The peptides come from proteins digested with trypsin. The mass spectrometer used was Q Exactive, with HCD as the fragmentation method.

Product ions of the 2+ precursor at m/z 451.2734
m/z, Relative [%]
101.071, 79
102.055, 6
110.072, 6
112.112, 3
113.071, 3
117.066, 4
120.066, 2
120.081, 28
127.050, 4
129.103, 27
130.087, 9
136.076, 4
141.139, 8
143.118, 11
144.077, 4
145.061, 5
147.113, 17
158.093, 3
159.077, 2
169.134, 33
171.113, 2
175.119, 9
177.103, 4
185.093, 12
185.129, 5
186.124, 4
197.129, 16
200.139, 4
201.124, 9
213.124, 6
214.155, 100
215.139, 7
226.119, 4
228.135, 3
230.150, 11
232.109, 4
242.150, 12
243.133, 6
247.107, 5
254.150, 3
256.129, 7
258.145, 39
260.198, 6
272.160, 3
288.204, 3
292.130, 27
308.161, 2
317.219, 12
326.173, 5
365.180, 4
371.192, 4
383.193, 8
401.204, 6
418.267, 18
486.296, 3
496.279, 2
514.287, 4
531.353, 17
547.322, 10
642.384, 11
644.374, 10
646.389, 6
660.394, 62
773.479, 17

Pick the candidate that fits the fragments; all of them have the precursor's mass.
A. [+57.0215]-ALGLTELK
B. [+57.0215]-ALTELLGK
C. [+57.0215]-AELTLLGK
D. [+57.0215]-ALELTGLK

[+57.0215]-ALELTGLK, listed as D. Match counts for b and y ions: 5 for A, 5 for B, 5 for C and 9 for D.

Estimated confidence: 0.85
Peak annotations: 101.071 a(1), 102.055 imm. E, 129.103 y(1)-H2O, 130.087 y(1)-NH3, 143.118 internal GL-CO, 147.113 y(1), 159.077 internal TG, 171.113 internal GL, 197.129 internal LT-H2O, 201.124 y(4)-NH3++, 214.155 a(2), 215.139 internal LT, 242.150 b(2), 243.133 internal LE, 254.150 internal LTG-H2O, 260.198 y(2), 272.160 internal LTG, 317.219 y(3), 371.192 b(3), 401.204 internal ELTG, 418.267 y(4), 531.353 y(5), 642.384 y(6)-H2O, 660.394 y(6), 773.479 y(7)